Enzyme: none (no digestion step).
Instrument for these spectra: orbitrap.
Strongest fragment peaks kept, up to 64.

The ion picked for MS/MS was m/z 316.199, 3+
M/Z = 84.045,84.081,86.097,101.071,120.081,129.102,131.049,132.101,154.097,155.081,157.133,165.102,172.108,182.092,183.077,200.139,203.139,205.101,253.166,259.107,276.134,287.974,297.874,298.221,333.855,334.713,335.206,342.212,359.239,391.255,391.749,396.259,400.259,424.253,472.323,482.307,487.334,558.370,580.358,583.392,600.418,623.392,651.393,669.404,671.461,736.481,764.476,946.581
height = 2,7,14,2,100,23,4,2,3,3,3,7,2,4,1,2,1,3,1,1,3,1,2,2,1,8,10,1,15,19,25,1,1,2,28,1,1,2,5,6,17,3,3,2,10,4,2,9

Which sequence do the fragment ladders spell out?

Precursor m/z 316.199, charge 3+, neutral mass 945.575 Da.

y ions read from the C-terminal end; the starting point is water plus a proton (19.018):
y1 132.101: +113.083 = L/I
y2 203.139: +71.038 = A
y3 359.239: +156.100 = R
y4 472.323: +113.084 = L/I
y5 600.418: +128.095 = K
y6 671.461: +71.043 = A
The gap from the last y ion to the whole peptide (MH+) is 275.12, which corresponds to maybe F + Q, or K + M(+15.99); order not shown

Result: (275.12 Da)AKLRAL, incomplete where a mass is shown. Read L as L or I.

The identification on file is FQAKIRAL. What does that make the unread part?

Gap 275.12 -> FQ (275.127)
Total: 945.576 Da calculated, 945.575 Da from the precursor.

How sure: 99%
Labelled peaks:
- 120.08: imm. F
- 472.32: y4
- 391.75: y7-NH3++
- 600.42: y5
- 359.24: y3
- 86.10: imm. L/I
- 671.46: y6
- 946.58: p
- 84.08: imm. K-NH3
- 583.39: y5-NH3
- 276.13: b2
- 132.10: y1
- 200.14: internal AK
- 84.05: imm. Q-NH3
- 101.07: imm. Q
- 259.11: b2-NH3
- 342.21: y3-NH3
- 203.14: y2
- 400.26: y7++